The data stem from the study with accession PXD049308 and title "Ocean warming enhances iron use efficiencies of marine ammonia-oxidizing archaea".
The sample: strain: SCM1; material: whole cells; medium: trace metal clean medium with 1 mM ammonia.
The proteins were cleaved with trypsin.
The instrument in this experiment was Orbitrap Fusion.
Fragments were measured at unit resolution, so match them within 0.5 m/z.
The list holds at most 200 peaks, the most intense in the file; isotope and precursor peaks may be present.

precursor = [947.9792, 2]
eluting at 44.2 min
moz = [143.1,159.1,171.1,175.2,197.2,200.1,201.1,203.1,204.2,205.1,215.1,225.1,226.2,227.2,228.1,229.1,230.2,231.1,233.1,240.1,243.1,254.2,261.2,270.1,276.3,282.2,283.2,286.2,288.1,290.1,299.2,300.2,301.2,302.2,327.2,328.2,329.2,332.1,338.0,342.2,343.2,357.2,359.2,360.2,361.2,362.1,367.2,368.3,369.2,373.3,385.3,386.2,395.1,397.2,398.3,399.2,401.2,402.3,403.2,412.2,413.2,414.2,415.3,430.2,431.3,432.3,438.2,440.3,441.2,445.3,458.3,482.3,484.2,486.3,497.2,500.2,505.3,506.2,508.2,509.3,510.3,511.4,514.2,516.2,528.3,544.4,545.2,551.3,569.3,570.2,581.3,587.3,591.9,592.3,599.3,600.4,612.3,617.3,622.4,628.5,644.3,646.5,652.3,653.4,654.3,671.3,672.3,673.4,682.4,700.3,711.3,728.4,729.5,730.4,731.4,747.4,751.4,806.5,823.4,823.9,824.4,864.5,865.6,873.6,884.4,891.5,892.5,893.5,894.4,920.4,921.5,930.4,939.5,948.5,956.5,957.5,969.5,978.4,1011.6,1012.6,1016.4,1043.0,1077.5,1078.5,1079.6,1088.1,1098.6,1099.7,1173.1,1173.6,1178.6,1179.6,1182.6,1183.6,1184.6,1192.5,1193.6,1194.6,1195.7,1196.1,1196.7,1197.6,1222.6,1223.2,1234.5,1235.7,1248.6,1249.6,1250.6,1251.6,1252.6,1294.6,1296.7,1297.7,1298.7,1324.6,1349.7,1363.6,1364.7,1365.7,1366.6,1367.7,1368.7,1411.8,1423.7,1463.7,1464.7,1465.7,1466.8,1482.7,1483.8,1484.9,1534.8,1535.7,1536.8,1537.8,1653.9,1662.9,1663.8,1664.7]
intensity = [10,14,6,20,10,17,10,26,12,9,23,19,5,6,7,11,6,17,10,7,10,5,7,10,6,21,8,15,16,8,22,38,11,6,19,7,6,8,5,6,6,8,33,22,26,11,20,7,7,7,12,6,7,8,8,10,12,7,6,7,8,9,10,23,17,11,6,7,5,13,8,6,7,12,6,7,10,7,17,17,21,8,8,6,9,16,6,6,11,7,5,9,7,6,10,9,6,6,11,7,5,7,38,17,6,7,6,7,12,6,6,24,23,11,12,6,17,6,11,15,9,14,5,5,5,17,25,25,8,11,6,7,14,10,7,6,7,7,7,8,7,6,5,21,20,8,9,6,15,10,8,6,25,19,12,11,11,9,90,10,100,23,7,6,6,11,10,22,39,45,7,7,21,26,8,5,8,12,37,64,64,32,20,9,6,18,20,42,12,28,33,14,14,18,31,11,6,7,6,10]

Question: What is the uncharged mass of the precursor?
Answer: 1893.944 Da. Working: subtract the proton mass 1.00728 from the m/z, then multiply by 2.

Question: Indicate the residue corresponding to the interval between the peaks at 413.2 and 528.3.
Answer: Difference 115.1, in line with aspartate (D) (residue mass 115.0).

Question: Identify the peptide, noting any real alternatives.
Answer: EIGIDATPSFLVFNDEK (confidence 99%)

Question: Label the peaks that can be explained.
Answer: y10 = 1195.7, y13-NH3 = 1465.7, b3 = 300.2, y5 = 652.3, y12 = 1367.7, y13 = 1482.7, a2 = 215.1, b5-H2O = 510.3, y11 = 1296.7, b3-H2O = 282.2, y12 13C = 1368.7, b2-H2O = 225.1, y6 = 751.4, y5 13C = 653.4, y7 = 864.5, y13-NH3 13C = 1466.8, a4 = 385.3, b7-H2O = 682.4, b6 = 599.3, b2 = 243.1, y4 = 505.3, b5 = 528.3, y9 = 1098.6, b4 = 413.2, b5-H2O 13C = 511.4, y10-NH3 = 1178.6, y12-H2O = 1349.7, y8 = 1011.6, a5 = 500.2, y3-H2O = 373.3, y2 = 276.3, y10-NH3 13C = 1179.6, b7 = 700.3, y9 13C = 1099.7, b9 = 884.4, y7 13C = 865.6, b6-H2O = 581.3

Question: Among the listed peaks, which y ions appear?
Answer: y2, y4, y5, y6, y7, y8, y9, y10, y11, y12 and y13.